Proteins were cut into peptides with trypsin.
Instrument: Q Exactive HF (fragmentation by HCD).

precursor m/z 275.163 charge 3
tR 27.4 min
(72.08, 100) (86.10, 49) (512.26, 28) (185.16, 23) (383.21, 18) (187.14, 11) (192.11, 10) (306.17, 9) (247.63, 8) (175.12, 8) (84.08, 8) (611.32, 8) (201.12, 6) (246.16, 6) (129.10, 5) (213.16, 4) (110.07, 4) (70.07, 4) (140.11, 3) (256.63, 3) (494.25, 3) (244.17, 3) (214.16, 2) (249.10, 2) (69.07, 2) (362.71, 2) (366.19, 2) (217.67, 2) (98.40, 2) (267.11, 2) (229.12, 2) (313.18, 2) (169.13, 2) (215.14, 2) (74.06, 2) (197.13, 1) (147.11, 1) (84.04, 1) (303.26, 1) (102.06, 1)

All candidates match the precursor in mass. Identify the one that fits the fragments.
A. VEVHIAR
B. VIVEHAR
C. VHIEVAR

B, i.e. VIVEHAR. Counting the matched b and y ions gives 4 for A, 10 for B and 3 for C.

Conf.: 99%
Assignments: 72.08 (Imm-V), 84.04 (Imm-E-H2O), 86.10 (Imm-L/I), 102.06 (Imm-E), 110.07 (Imm-H), 175.12 (y1), 185.16 (a2), 192.11 (y3^2), 201.12 (int VE-CO), 213.16 (b2), 229.12 (int VE), 246.16 (y2), 247.63 (y4-H2O^2), 249.10 (int EH-H2O), 256.63 (y4^2), 267.11 (int EH), 306.17 (y5^2), 362.71 (y6^2), 366.19 (y3-NH3), 383.21 (y3), 494.25 (y4-H2O), 512.26 (y4), 611.32 (y5)